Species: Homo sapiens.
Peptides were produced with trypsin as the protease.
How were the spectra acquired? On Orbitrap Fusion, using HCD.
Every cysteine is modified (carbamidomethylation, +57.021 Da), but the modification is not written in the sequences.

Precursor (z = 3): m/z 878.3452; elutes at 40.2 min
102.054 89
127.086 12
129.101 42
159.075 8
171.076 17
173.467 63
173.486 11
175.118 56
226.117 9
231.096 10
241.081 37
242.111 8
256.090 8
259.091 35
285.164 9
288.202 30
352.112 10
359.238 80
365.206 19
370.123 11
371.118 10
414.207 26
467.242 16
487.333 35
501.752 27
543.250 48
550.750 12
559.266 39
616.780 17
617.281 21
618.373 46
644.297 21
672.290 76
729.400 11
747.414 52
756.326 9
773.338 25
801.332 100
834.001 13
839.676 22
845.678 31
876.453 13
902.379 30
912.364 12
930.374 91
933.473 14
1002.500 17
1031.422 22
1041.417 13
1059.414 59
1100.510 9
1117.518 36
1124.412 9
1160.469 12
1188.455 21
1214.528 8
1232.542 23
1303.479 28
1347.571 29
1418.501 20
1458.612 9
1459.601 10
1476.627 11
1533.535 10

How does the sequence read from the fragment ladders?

With m/z 878.3452 and charge 3+, the precursor has a neutral mass of 2632.014 Da.

Reading from the C-terminal end, the y series starts at water plus a proton (19.018):
y1 175.118: +156.100 = R
y2 288.202: +113.084 = L/I
y3 359.238: +71.036 = A
y4 487.333: +128.095 = K
y5 618.373: +131.040 = M
y6 747.414: +129.041 = E
y7 876.453: +129.039 = E
y8 933.473: +57.020 = G
Intact peptide (MH+) less the final y ion: 1699.55 = a gap, not read here

b series | from N-terminus | start H+ (1.007):
b ion 285.164: +284.157 = a gap, perhaps Q + R
b ion 414.207: +129.043 = E
b ion 543.250: +129.043 = E
b ion 672.290: +129.040 = E
b ion 801.332: +129.042 = E
b ion 930.374: +129.042 = E
b ion 1059.414: +129.040 = E
b ion 1188.455: +129.041 = E
b ion 1303.479: +115.024 = D
b ion 1418.501: +115.022 = D
b ion 1533.535: +115.034 = D

Given the precursor mass, the b ion at 1533.535 and the y ion at 933.473 break bonds that are 167.02 apart: S(+79.97)

Reading, N- to C-terminus: <gap 284.157>EEEEEEEDDDS(ph)GEEMKALR (unresolved stretches are given as masses). Each L may be isoleucine.

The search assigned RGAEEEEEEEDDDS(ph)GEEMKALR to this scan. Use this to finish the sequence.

The gap of 284.157 is RGA, calculated 284.160.
Calculated mass 2632.012 Da; observed 2632.014 Da.

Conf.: very high
What each peak is:
mz,ion
102.054,immonium E
175.118,y1
231.096,int(EE-CO)
241.081,int(EE-H2O)
259.091,int(EE)
285.164,b3
288.202,y2
359.238,y3
365.206,y6-H2O 2+
414.207,b4
467.242,y8 2+
487.333,y4
501.752,y9-H3PO4 2+
543.250,b5
559.266,y10-H3PO4 2+
616.780,y11-H3PO4 2+
617.281,y11-H3PO4 2+ 13C
618.373,y5
644.297,a6
672.290,b6
729.400,y6-H2O
747.414,y6
773.338,a7
801.332,b7
845.678,precursor-H3PO4 3+
876.453,y7
902.379,a8
912.364,b8-H2O
930.374,b8
933.473,y8
1002.500,y9-H3PO4
1031.422,a9
1059.414,b9
1117.518,y10-H3PO4
1124.412,b20-H3PO4 2+
1160.469,a10
1188.455,b10
1232.542,y11-H3PO4
1303.479,b11
1347.571,y12-H3PO4
1418.501,b12
1476.627,y13-H3PO4
1533.535,b13